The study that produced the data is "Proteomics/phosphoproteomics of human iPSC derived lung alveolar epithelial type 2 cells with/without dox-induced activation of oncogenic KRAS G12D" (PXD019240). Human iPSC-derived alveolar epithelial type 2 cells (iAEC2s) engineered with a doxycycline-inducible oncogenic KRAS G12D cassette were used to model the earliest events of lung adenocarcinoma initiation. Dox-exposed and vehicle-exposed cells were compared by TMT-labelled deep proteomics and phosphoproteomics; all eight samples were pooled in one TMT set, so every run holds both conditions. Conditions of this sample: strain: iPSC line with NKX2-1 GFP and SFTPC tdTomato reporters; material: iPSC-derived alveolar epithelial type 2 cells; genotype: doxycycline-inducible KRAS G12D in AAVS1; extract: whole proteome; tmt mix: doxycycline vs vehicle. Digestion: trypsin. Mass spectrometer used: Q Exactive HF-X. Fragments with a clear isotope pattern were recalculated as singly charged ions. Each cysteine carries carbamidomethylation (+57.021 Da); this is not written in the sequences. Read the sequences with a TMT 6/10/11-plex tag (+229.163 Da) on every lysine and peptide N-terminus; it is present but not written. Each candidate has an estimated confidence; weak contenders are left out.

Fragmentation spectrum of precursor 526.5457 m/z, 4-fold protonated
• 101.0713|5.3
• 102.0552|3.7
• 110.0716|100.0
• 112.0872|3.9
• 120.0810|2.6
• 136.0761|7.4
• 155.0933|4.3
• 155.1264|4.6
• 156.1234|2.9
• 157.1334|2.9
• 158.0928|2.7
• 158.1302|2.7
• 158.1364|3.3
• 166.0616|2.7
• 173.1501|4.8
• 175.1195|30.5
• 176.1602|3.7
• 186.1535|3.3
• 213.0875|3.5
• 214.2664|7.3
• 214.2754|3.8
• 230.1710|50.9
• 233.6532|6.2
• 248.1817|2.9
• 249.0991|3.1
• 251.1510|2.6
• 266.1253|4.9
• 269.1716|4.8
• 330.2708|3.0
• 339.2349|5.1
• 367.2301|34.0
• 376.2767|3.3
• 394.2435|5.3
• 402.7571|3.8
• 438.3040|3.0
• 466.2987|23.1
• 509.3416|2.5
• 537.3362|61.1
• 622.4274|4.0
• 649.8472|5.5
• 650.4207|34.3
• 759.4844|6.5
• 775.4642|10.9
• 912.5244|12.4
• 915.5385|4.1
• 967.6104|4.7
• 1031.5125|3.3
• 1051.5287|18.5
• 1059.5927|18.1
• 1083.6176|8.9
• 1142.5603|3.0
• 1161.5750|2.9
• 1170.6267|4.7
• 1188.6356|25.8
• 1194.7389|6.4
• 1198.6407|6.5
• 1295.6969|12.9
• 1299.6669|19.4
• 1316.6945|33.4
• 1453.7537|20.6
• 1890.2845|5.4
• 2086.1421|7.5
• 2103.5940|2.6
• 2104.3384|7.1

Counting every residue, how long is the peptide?
Number of residues: 14.

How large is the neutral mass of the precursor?
By the relation M = (m/z − 1.00728) × 4, M is 2102.154 Da.

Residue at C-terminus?
Arginine, written R.

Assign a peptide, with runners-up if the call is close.
HVALHQEFHGKGER
Estimated confidence: 99%
Could also be: none in contention

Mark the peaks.
175.1195 y1 +R; 775.4642 y5; 912.5244 y6 +H; 1059.5927 y7 +F; 1188.6356 y8 +E; 1316.6945 y9 +Q; 1453.7537 y10 +H; 367.2301 b1 +H; 466.2987 b2 +V; 233.6532 b2++; 537.3362 b3 +A; 269.1716 b3++; 650.4207 b4 +L; 394.2435 b5++ +H; 915.5385 b6 +Q; 158.0928 y1-NH3; 1170.6267 y8-H2O; 1299.6669 y9-NH3; 649.8472 y9-H2O++; 339.2349 a1; 438.3040 a2; 509.3416 a3; 622.4274 a4; 251.1510 int. LH; 266.1253 int. HQ; 101.0713 immonium Q; 102.0552 immonium E; 110.0716 immonium H; 112.0872 immonium R-NH3; 120.0810 immonium F; 230.1710 whole tag

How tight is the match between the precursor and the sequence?
The theoretical value, m/z 526.5458, yields a relative error of -0.1 ppm.

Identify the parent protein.
Protein FMC1 homolog (FMC1, Q96HJ9), residues 76 to 89.